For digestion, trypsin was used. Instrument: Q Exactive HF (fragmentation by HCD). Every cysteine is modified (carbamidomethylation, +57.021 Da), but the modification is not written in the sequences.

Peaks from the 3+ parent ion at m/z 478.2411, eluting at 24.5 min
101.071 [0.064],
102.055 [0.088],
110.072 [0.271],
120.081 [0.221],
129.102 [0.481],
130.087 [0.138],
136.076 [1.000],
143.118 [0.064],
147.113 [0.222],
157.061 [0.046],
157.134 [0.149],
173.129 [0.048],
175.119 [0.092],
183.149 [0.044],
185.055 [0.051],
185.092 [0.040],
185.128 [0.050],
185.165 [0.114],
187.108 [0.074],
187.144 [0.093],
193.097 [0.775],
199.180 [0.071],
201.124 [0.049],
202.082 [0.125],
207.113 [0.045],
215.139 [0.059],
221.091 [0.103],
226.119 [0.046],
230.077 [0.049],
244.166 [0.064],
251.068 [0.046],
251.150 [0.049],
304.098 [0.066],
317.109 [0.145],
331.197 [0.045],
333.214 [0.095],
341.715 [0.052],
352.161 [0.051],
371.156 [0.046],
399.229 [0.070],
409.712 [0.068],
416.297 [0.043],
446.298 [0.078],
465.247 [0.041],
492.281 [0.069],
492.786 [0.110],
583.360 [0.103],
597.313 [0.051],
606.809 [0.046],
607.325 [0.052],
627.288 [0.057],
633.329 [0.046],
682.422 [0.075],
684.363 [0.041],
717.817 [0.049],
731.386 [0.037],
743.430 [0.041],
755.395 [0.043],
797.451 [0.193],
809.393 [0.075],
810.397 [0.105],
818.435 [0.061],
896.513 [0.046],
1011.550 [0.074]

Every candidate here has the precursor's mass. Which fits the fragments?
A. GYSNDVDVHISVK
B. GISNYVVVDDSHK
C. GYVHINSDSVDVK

Candidate A, GYSNDVDVHISVK. Counting the matched b and y ions gives 12 for A, 1 for B and 3 for C.

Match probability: 0.99
Ion assignments:
imm(H)	110.07
y1-H2O	129.10
y1-NH3	130.09
imm(Y)	136.08
y1	147.11
internal IS-CO	173.13
internal SV	187.11
a2	193.10
internal IS	201.12
internal SN	202.08
y4-NH3 2+	215.14
b2	221.09
internal ND	230.08
internal HI	251.15
internal SND	317.11
y3	333.21
y6 2+	341.72
internal DVH	352.16
y7 2+	399.23
y4	446.30
internal DVHI	465.25
y5	583.36
y11 2+	606.81
y6	682.42
y7	797.45
y8	896.51
y9	1011.55